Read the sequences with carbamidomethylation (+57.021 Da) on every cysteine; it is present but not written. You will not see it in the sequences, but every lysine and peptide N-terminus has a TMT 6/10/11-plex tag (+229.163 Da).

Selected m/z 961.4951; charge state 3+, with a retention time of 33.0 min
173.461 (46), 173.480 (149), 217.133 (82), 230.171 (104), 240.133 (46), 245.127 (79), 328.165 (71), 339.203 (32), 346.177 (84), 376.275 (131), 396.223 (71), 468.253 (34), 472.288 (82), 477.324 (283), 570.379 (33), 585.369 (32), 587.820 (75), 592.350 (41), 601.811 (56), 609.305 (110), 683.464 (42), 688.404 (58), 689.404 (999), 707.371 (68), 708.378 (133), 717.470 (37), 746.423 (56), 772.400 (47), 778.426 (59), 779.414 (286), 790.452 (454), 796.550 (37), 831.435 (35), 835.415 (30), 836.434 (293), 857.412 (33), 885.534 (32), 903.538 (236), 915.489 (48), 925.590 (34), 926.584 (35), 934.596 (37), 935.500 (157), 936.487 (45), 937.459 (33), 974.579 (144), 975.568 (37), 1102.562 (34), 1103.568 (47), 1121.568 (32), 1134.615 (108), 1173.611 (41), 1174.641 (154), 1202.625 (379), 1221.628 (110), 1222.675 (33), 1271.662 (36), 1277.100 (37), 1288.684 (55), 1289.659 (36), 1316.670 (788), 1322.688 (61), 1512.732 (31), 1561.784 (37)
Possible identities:
1) YTDVAGVD(-h2o)AVNPFTSCALTPDTK | 85%
PTMs: dehydration on D8; Molecular formula: C122[13C]8H202N28[15N]2O41S; Observed mass: 2881.463 Da; Order not shown by the fragments: Y1-D3, D8-A9, P12-F13
Explained peaks:
internal PF-CO 217.133
cleaved tag 230.171
internal PF 245.127
internal PFT-H2O 328.165
internal PFT 346.177
y1+ 376.275
y2+ 477.324
y3+ 592.350
b3+ 609.305
y4+ 689.404
b4+ 708.378
b5+ 779.414
y5+ 790.452
b6+ 836.434
y6-H2O+ 885.534
y6+ 903.538
b7+ 935.500
y7+ 974.579
b9+ 1103.568
y8+ 1134.615
b10+ 1202.625
y9+ 1221.628
b11+ 1316.670
y10+ 1322.688

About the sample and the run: Organism of origin: Chlamydomonas reinhardtii. The sample: material: extracellular vesicles from culture medium. Protease used: trypsin. The peptide ions were fragmented by HCD; the mass spectrometer was Orbitrap Fusion.